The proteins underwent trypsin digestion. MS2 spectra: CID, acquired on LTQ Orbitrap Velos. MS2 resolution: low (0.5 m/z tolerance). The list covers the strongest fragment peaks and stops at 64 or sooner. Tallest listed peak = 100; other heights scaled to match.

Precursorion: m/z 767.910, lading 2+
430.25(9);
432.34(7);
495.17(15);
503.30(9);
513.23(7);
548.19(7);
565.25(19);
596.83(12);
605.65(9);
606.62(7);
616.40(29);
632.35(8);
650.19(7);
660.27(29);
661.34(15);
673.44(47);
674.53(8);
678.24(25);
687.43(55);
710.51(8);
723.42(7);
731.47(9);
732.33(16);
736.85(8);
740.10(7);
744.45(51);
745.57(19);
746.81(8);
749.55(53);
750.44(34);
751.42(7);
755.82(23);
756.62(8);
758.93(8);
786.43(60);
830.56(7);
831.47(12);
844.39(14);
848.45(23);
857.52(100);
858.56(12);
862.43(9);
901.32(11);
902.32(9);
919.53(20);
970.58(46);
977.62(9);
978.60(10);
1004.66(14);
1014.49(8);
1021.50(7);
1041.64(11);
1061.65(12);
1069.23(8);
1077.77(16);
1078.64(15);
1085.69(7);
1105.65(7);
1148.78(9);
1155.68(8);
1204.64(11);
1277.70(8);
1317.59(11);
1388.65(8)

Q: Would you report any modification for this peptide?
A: No reportable modification.

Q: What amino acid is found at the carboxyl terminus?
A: K (lysine).

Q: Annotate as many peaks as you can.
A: 430.25: y4; 616.40: y6 +DA; 687.43: y7 +A; 786.43: y8 +V; 857.52: y9 +A; 970.58: y10 +L; 1041.64: y11 +A; 1155.68: y12 +N; 710.51: y14(2+) +YT; 565.25: b5; 678.24: b6 +L; 749.55: b7 +A; 848.45: b8 +V; 919.53: b9 +A; 1105.65: b11 +DA; 1204.64: b12 +V; 1317.59: b13 +I; 1388.65: b14 +A; 548.19: b5-NH3; 660.27: b6-H2O; 732.33: b7-NH3; 830.56: b8-H2O; 831.47: b8-NH3; 650.19: a6; 758.93: precursor-H2O(2+); 858.56: y9 isotope

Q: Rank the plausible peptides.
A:
- DYTNALAVADAVIAK (confident)